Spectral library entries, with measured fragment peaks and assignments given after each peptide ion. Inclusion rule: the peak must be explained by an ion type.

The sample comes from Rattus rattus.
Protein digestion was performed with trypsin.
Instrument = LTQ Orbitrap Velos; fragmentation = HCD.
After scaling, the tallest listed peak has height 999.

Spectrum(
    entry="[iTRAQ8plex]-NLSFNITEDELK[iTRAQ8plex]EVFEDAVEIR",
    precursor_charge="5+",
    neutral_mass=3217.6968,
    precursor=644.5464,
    peaks={102.055: (197, "immonium E"), 158.093: (62, "y_1-NH3"), 175.119: (257, "y_1"), 183.113: (81, "int(LS-H2O)"), 197.128: (43, "int(IT-H2O)"), 200.139: (213, "int(NI-CO)"), 201.124: (76, "int(LS)"), 203.103: (109, "int(TE-CO)"), 215.139: (82, "int(IT)"), 227.066: (67, "int(ED-H2O)"), 228.134: (95, "int(NI)"), 229.119: (80, "int(EV)"), 231.098: (95, "int(TE)"), 245.077: (156, "int(ED)"), 249.123: (105, "int(FE-CO)"), 262.119: (254, "int(FN)"), 271.177: (70, "y_2-NH3"), 277.118: (92, "int(FE)"), 288.203: (587, "y_2"), 305.210: (223, "whole tag"), 328.114: (48, "int(TED-H2O)"), 346.124: (152, "int(TED)"), 349.151: (59, "int(SFN)"), 392.146: (114, "int(FED)"), 399.235: (45, "y_3-H2O"), 417.246: (387, "y_3"), 419.253: (999, "b_1"), 475.168: (56, "int(TEDE)"), 504.342: (149, "a_2"), 516.314: (356, "y_4"), 532.336: (639, "b_2"), 544.336: (66, "int(K[iTRAQ8plex]E-H2O)"), 562.347: (195, "int(K[iTRAQ8plex]E)"), 587.351: (567, "y_5"), 591.377: (58, "a_3"), 601.358: (548, "b_3-H2O"), 619.369: (539, "b_3"), 675.430: (130, "int(ELK[iTRAQ8plex])"), 702.378: (609, "y_6"), 748.425: (98, "b_4-H2O"), 766.437: (253, "b_4"), 790.458: (112, "int(DELK[iTRAQ8plex])"), 804.479: (52, "int(ELK[iTRAQ8plex]E)"), 813.412: (86, "y_7-H2O"), 819.955: (90, "y_11++"), 831.422: (436, "y_7"), 862.473: (48, "b_5-H2O"), 863.456: (48, "b_5-NH3"), 880.480: (667, "b_5"), 960.479: (51, "y_8-H2O"), 978.490: (758, "y_8"), 993.562: (157, "b_6"), 998.538: (44, "y_14++"), 1077.560: (147, "y_9"), 1113.579: (42, "y_16++"), 1114.067: (86, "y_16++ isotope"), 1206.597: (91, "y_10")}
)
Match probability: 99%

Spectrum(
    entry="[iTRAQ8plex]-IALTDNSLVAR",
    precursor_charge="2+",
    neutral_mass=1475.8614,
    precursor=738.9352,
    peaks={112.087: (177, "immonium R-NH3"), 158.092: (344, "y_1-NH3"), 175.119: (999, "y_1"), 229.130: (233, "y_2-NH3"), 246.156: (206, "y_2"), 268.165: (68, "int(ALT-H2O)"), 286.176: (48, "int(ALT)"), 297.155: (146, "int(NSL-H2O)"), 299.098: (249, "int(DNS-H2O)"), 300.191: (46, "int(SLV)"), 305.210: (156, "whole tag"), 313.113: (66, "int(TDN-H2O)"), 315.166: (296, "int(NSL)"), 317.109: (154, "int(DNS)"), 328.197: (81, "y_3-NH3"), 331.124: (99, "int(TDN)"), 345.224: (113, "y_3"), 390.297: (138, "a_1"), 418.157: (122, "int(TDNS)"), 418.293: (435, "b_1"), 458.311: (73, "y_4"), 489.332: (254, "b_2"), 545.342: (59, "y_5"), 602.417: (47, "b_3"), 642.356: (91, "y_6-NH3"), 659.382: (234, "y_6")}
)
Match probability: 99%

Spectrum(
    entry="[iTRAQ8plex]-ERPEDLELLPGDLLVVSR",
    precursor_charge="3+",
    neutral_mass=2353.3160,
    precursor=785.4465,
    peaks={102.055: (11, "immonium E"), 127.086: (11, "int(PG-CO)"), 155.082: (25, "int(PG)"), 158.092: (19, "y_1-NH3"), 175.119: (107, "y_1"), 199.180: (12, "int(LL-CO)"), 227.176: (11, "int(LL)"), 243.134: (11, "int(LE)"), 245.125: (19, "y_2-NH3"), 262.151: (30, "y_2"), 270.108: (173, "int(PGD)"), 295.681: (12, "b_2++"), 305.210: (16, "whole tag"), 326.244: (14, "int(LLV)"), 342.130: (16, "int(PED)"), 344.192: (12, "y_3-NH3"), 361.219: (65, "y_3"), 383.193: (98, "int(LPGD)"), 408.728: (28, "b_4++"), 434.252: (33, "b_1"), 460.288: (120, "y_4"), 466.241: (348, "b_5++"), 478.282: (131, "y_9++"), 496.276: (74, "int(PGDLL)"), 522.783: (107, "b_6++"), 578.299: (18, "b_7-H2O++"), 587.304: (999, "b_7++"), 590.354: (26, "b_2"), 595.343: (45, "int(PGDLLV)"), 634.844: (11, "b_8-H2O++"), 643.846: (539, "b_8++"), 686.457: (238, "y_6"), 700.389: (98, "b_9++"), 801.483: (76, "y_7"), 816.450: (14, "b_4"), 834.939: (30, "b_12++"), 858.504: (201, "y_8"), 891.480: (13, "b_13++"), 914.445: (21, "b_5-NH3"), 931.474: (75, "b_5"), 937.550: (24, "y_9-H2O"), 938.538: (27, "y_9-NH3"), 955.557: (837, "y_9"), 1044.561: (20, "b_6"), 1068.645: (61, "y_10"), 1145.606: (28, "a_7"), 1156.572: (13, "b_7-NH3"), 1173.601: (174, "b_7"), 1181.727: (20, "y_11"), 1258.689: (23, "a_8"), 1286.689: (49, "b_8")}
)
Match probability: 99%

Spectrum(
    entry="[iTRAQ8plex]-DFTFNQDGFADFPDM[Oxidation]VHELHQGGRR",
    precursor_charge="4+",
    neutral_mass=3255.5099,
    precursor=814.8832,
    peaks={101.071: (113, "immonium Q"), 110.072: (114, "immonium H"), 175.119: (404, "y_1"), 243.109: (139, "int(QGG)"), 305.206: (121, "whole tag"), 358.139: (92, "int(NQD)"), 420.237: (999, "b_1"), 445.257: (89, "y_4"), 516.583: (72, "y_13+++"), 536.777: (72, "y_9-NH3++"), 539.311: (109, "a_2"), 545.289: (164, "y_9++"), 567.305: (556, "b_2"), 594.829: (87, "y_10++"), 640.359: (93, "a_3"), 650.340: (725, "b_3-H2O"), 668.351: (757, "b_3"), 742.381: (562, "y_13-CH4SO++"), 774.374: (154, "y_13++"), 774.874: (196, "y_13++ isotope"), 797.402: (145, "b_4-H2O"), 806.436: (90, "y_7-NH3"), 847.913: (329, "y_14++"), 873.423: (250, "y_15-CH4SO++"), 873.939: (150, "y_15-CH4SO++ isotope"), 905.402: (116, "y_15++"), 908.948: (246, "y_16-CH4SO++"), 929.463: (239, "b_5"), 935.480: (76, "y_8-NH3"), 940.947: (121, "y_16++"), 941.437: (83, "y_16++ isotope"), 1010.990: (191, "y_18-CH4SO++"), 1042.986: (116, "y_18++"), 1172.533: (76, "b_7"), 1229.563: (101, "b_8")}
)
Match probability: 99%

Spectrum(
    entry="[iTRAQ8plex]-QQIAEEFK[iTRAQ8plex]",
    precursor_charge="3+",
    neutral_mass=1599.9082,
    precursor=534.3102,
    peaks={101.071: (186, "immonium Q"), 102.055: (189, "immonium E"), 305.209: (190, "whole tag"), 405.273: (74, "a_1"), 433.268: (889, "b_1"), 451.315: (450, "y_1"), 544.296: (52, "b_2-NH3"), 561.327: (999, "b_2"), 598.384: (156, "y_2"), 646.415: (106, "a_3"), 674.410: (137, "b_3"), 709.417: (26, "y_3-H2O"), 745.450: (92, "b_4"), 874.487: (64, "b_5"), 1003.538: (67, "b_6")}
)
Match probability: 99%